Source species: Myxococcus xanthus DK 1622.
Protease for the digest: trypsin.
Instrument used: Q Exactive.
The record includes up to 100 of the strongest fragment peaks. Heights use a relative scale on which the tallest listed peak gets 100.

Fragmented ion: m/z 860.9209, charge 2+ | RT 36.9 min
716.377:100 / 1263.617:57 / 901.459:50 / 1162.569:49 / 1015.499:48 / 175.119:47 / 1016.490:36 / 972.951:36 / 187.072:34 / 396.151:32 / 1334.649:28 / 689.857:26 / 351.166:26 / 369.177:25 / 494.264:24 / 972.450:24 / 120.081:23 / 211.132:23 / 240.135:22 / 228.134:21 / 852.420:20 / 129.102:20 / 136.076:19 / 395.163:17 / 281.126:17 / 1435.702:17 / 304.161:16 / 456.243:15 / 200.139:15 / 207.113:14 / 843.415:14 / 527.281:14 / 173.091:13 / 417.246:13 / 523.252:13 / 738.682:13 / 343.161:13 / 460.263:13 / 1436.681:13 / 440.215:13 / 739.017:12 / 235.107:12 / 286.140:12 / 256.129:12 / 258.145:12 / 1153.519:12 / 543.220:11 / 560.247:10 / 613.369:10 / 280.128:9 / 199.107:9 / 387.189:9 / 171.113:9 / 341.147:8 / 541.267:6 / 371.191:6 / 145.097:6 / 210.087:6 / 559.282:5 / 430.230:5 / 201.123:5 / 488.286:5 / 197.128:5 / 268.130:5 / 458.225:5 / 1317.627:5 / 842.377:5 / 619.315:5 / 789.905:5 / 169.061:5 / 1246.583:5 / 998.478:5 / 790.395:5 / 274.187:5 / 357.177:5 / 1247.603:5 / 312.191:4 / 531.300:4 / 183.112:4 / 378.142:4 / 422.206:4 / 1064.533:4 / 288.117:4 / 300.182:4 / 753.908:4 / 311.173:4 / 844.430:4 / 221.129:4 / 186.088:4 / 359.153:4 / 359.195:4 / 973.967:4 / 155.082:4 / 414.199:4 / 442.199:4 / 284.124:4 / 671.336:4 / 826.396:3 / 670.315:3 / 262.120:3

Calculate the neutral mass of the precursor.
(m/z − 1.00728) × 2 = 1719.827 Da.

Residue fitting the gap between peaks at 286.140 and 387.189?
A residue mass of 101.048, that of threonine (T), matches the observed gap of 101.049.

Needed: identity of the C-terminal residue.
Arginine, i.e. R.

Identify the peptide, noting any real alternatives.
EGVTATFNGQPMALER (prob. 0.99)

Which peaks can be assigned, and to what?
y1 175.12, y2 304.16, y3 417.25, y4 488.29, y6 716.38, y7 844.43, y8 901.46, y9 1015.50, y10 1162.57, y11 1263.62, y12 1334.65, y13 1435.70, b2 187.07, b3 286.14, b4 387.19, b5 458.23, y9-NH3 998.48, y11-NH3 1246.58, y12-NH3 1317.63, b2-H2O 169.06, b3-H2O 268.13, b4-H2O 369.18, b5-H2O 440.22, b6-H2O 541.27, a3 258.15, a4 359.20, a5 430.23, TA-CO internal 145.10, TA-H2O internal 155.08, TA internal 173.09, VT-H2O internal 183.11, GQ internal 186.09, VT internal 201.12, FN internal 262.12, immonium F 120.08

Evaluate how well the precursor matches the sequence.
Since the calculated m/z is 860.9198, the error works out to +1.3 ppm.

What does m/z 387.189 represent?
m/z 387.189 is assigned as b4, that is, the first 4 residues (EGVT), charge 1+.

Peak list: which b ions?
b2, b3, b4 and b5.

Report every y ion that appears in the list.
y1, y2, y3, y4, y6, y7, y8, y9, y10, y11, y12 and y13.